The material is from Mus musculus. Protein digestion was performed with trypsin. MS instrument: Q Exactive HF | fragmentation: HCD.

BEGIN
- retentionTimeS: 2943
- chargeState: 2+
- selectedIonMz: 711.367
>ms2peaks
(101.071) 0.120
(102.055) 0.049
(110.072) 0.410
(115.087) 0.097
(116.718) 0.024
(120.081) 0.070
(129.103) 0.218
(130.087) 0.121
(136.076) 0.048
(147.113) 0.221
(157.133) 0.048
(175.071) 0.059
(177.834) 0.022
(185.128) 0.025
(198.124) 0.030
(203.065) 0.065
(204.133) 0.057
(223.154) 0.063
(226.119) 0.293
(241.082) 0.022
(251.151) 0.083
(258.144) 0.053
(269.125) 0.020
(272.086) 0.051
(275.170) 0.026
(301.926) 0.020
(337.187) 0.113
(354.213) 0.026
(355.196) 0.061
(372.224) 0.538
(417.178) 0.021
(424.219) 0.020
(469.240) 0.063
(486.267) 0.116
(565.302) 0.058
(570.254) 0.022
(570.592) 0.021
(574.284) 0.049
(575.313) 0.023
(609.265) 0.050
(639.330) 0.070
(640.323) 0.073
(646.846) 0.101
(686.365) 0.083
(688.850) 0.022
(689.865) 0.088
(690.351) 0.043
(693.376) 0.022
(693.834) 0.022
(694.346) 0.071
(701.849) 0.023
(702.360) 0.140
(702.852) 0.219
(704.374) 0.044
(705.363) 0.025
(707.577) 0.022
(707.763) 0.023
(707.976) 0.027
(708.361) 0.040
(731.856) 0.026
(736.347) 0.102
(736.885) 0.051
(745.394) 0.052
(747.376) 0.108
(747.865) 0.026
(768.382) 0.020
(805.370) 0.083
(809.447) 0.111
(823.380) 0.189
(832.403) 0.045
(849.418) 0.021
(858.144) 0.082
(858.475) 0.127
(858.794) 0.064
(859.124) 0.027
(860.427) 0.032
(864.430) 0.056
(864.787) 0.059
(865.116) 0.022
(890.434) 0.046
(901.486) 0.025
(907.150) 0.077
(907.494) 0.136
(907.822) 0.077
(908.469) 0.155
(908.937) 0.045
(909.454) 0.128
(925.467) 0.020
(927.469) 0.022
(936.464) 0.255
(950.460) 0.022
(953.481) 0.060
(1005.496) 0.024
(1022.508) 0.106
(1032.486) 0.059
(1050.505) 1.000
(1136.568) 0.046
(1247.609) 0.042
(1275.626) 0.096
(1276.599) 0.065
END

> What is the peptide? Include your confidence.
ERACYLSINPQK
Estimated confidence: very high, 99%

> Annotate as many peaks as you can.
1050.505 -> b(9), 372.224 -> y(3), 226.119 -> internal PQ, 936.464 -> b(8), 147.113 -> y(1), 702.852 -> p-NH3++, 129.103 -> y(1)-H2O, 823.380 -> b(7), 908.469 -> a(8), 702.360 -> p-H2O++, 130.087 -> y(1)-NH3, 101.071 -> immonium Q, 486.267 -> y(4), 1022.508 -> a(9), 736.347 -> b(6), 646.846 -> y(11)++, 1275.626 -> b(11), 805.370 -> b(7)-H2O, 469.240 -> y(4)-NH3, 355.196 -> y(3)-NH3, 1032.486 -> b(9)-H2O, 258.144 -> y(2)-NH3, 102.055 -> a(1), 574.284 -> b(10)++, 136.076 -> immonium Y, 1136.568 -> y(10), 198.124 -> internal PQ-CO, 354.213 -> y(3)-H2O, 275.170 -> y(2), 269.125 -> b(2)-NH3

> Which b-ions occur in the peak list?
b6, b7, b8, b9, b10 and b11.

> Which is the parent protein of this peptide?
Beta-centractin (Actr1b, Q8R5C5), residues 219 to 230 (other genes whose proteins hold it: 1).

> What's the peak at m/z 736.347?
For m/z 736.347, the assignment is b(6): the first 6 residues (ERACYL), charge 1+.